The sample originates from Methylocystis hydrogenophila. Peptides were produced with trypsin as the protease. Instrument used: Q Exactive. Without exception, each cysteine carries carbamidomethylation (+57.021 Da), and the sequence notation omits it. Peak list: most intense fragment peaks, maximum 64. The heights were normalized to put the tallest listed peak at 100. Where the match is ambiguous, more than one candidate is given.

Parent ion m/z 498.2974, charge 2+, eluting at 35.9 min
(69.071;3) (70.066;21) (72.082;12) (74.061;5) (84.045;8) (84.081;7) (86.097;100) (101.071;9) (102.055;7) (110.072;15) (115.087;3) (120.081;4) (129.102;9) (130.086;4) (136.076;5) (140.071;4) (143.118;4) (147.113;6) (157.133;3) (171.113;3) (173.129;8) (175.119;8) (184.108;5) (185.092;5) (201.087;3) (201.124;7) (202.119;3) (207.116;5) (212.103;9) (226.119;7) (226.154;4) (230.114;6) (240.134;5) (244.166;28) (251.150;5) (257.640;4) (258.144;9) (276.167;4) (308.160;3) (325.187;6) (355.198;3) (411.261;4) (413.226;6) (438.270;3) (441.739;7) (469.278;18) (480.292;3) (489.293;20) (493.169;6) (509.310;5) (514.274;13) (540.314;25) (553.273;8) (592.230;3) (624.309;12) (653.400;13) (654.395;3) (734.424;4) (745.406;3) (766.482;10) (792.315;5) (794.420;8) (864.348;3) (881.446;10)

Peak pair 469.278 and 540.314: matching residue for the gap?
A residue mass of 71.037, that of alanine (A), matches the observed gap of 71.036.

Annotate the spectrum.
70.066 P immonium; 74.061 T immonium; 84.045 Q-NH3 immonium; 84.081 K-NH3 immonium; 86.097 L/I immonium; 101.071 a_1; 129.102 y_1-H2O; 130.086 y_1-NH3; 147.113 y_1; 202.119 a_2; 212.103 b_2-H2O; 226.119 internal PQ; 226.154 y_2-H2O; 230.114 b_2; 244.166 y_2; 325.187 b_3-H2O; 355.198 y_3-NH3; 438.270 b_4-H2O; 469.278 y_4; 489.293 p-H2O 2+; 509.310 b_5-H2O; 540.314 y_5; 653.400 y_6; 734.424 b_7-H2O; 766.482 y_7

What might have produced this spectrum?
QTLIAPQPK, 99%

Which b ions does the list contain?
b2.

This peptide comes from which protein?
NADH-quinone oxidoreductase subunit B (nuoB, A0ABX6EH06, Methylocystis rosea), residues 11 to 19.

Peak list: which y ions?
y1, y2, y4, y5, y6 and y7.